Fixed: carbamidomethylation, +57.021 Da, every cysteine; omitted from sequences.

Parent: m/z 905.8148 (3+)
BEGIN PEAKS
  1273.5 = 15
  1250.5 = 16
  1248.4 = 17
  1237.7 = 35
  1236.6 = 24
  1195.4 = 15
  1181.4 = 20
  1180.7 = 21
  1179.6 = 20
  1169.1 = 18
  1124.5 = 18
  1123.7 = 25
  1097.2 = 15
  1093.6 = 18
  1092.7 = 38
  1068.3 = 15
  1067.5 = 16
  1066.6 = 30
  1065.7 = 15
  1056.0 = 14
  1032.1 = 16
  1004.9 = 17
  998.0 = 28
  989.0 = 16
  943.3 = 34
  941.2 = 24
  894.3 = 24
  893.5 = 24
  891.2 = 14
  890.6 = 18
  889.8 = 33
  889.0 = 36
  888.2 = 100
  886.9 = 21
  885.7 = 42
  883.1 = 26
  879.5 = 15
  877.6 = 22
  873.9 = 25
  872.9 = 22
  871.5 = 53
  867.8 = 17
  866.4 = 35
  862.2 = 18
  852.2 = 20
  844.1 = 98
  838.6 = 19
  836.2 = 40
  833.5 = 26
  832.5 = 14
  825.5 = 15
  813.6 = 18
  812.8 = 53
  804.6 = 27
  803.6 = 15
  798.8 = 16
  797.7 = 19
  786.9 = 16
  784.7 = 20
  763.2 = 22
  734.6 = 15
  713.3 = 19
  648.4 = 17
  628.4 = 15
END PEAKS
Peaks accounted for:
1092.7	y(9)
836.2	y(15)++
941.2	y(17)++
1123.7	y(20)++
844.1	y(22)+++
648.4	b(11)++
734.6	b(13)++
763.2	b(14)++
812.8	b(15)++
885.7	b(16)++
943.3	b(17)++
1236.6	b(22)++
1093.6	y(9) M+1
Peptide matches:
#1 VSPWHDIPLHLGDGVFNFVVEIPK, 99%
Mods: none; Monoisotopic mass: 2714.4221 Da; Cleavages seen: 11 of 23; Observed mass: 2714.423 Da

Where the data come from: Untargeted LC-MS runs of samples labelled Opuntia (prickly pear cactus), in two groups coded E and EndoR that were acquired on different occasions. Digestion: trypsin. The experiment used CID for fragmentation. Expect fragment mass errors of up to 0.5 m/z.